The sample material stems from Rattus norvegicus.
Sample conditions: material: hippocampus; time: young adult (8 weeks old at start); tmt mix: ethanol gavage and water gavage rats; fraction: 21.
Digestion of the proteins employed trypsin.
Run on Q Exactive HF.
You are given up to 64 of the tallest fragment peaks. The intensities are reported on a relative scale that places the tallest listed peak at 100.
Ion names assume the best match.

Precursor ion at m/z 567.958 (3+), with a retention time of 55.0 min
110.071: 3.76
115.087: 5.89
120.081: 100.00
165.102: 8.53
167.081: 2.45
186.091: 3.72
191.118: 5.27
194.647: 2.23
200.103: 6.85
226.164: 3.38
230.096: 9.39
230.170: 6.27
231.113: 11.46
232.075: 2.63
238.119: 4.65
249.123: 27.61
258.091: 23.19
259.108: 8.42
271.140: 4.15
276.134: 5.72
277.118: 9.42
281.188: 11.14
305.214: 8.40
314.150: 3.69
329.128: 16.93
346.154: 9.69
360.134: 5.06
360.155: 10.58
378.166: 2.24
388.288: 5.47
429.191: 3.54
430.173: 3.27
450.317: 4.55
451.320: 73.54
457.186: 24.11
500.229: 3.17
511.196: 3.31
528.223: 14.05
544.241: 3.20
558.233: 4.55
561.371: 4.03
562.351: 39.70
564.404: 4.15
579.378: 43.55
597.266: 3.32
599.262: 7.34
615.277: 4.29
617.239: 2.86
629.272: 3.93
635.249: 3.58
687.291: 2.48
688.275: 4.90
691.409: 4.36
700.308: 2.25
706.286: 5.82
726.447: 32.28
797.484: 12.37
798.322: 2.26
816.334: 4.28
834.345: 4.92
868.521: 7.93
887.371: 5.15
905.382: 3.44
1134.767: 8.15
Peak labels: 120.081 [immonium F]; 200.103 [AQ internal]; 226.164 [y1++]; 230.096 [PC[Carbamidomethyl]-CO internal]; 232.075 [C[Carbamidomethyl]A internal]; 249.123 [a2]; 258.091 [PC[Carbamidomethyl] internal]; 259.108 [b2-H2O]; 271.140 [AQA internal]; 276.134 [FQ internal]; 277.118 [b2]; 305.214 [cleaved tag]; 329.128 [PC[Carbamidomethyl]A internal]; 360.134 [C[Carbamidomethyl]AQ internal]; 360.155 [b3-H2O]; 378.166 [b3]; 430.173 [TPC[Carbamidomethyl]A internal]; 451.320 [y1]; 457.186 [PC[Carbamidomethyl]AQ internal]; 528.223 [PC[Carbamidomethyl]AQA internal]; 561.371 [y2-H2O]; 562.351 [y2-NH3]; 579.378 [y2]; 599.262 [PC[Carbamidomethyl]AQAA internal]; 617.239 [b5-H2O]; 635.249 [b5]; 688.275 [b6-H2O]; 706.286 [b6]; 726.447 [y3]; 797.484 [y4]; 816.334 [b7-H2O]; 834.345 [b7]; 868.521 [y5]; 887.371 [b8-H2O]; 905.382 [b8]
Match: EFTPC[Carbamidomethyl]AQAAFQK[TMTpro] (99%)
Elemental formula: C70[13C]7H117N17[15N]2O22S
Matched intensity: 79%
Stretches of unproven order: E1-F2, P4-C5